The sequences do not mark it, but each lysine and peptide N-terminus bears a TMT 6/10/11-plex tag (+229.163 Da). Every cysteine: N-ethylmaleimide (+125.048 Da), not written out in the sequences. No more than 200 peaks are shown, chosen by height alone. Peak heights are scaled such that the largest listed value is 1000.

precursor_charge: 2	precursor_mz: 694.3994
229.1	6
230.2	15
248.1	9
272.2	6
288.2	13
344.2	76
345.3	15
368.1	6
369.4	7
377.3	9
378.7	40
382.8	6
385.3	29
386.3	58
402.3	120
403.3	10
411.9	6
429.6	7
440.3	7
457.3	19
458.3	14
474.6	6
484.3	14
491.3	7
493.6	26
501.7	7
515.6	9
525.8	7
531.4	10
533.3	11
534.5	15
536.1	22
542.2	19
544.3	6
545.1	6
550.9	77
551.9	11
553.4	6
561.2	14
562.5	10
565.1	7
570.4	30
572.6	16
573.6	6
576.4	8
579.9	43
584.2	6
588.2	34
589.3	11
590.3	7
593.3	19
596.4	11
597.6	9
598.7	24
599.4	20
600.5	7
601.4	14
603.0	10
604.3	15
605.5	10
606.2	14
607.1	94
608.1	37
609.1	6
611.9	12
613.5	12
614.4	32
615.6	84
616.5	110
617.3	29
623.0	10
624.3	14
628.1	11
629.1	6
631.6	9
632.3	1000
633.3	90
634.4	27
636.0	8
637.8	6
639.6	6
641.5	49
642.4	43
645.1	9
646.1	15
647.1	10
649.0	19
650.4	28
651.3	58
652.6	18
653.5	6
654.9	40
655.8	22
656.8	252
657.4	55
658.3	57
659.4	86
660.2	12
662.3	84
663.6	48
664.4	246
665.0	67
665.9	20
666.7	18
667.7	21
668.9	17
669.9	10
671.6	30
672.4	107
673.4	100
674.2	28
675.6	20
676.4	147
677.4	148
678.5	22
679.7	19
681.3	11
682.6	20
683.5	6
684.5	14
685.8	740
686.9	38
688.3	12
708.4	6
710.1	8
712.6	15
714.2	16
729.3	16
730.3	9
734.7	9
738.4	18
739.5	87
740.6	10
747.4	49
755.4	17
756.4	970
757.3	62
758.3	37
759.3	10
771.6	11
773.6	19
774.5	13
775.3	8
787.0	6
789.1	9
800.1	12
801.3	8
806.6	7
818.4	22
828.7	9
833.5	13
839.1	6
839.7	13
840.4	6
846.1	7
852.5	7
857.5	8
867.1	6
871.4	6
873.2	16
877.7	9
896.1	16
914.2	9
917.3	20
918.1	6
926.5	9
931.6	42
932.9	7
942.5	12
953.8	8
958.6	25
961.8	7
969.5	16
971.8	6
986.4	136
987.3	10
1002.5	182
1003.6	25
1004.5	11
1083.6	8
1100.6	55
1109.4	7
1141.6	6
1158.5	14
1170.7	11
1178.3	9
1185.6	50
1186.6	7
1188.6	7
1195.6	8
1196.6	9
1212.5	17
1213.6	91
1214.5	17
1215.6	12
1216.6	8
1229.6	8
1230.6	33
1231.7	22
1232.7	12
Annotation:
| m/z | ion |
|---|---|
| 632.3 | y(5) |
| 756.4 | b(5) |
| 685.8 | precursor-H2O^2 |
| 1002.5 | y(9) |
| 986.4 | b(7) |
| 402.3 | y(3) |
| 1213.6 | b(9) |
| 633.3 | y(5) 13C |
| 739.5 | b(5)-NH3 |
| 757.3 | b(5) 13C |
| 386.3 | b(1) |
| 1100.6 | b(8) |
| 747.4 | y(6) |
| 641.5 | b(4) |
| 931.6 | y(8) |
| 614.4 | y(5)-H2O |
| 570.4 | b(3) |
| 958.6 | a(7) |
| 1003.6 | y(9) 13C |
| 818.4 | y(7) |
| 1214.5 | b(9) 13C |
| 403.3 | y(3) 13C |
| 987.3 | b(7) 13C |
| 740.6 | b(5)-NH3 13C |
Assignment: RALADTENLR, 99%
Molecular formula: C55[13C]4H103N18[15N]O19; Calculated monoisotopic mass: 1386.7782 Da; Precursor mass error: +4.3 ppm; Bonds covered: 8 of 9; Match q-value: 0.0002; Neutral mass: 1386.784 Da; Residues the ladder does not order: T6-E7

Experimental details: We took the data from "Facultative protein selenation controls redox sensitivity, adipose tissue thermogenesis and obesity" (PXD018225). Taxon: Mus musculus. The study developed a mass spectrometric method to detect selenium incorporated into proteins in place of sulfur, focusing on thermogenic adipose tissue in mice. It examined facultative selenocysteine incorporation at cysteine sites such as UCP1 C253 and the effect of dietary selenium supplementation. Proteins were cut into peptides with trypsin. Spectra from LTQ Orbitrap Velos, fragmentation method CID. The fragment scans are low resolution (about ±0.5 m/z).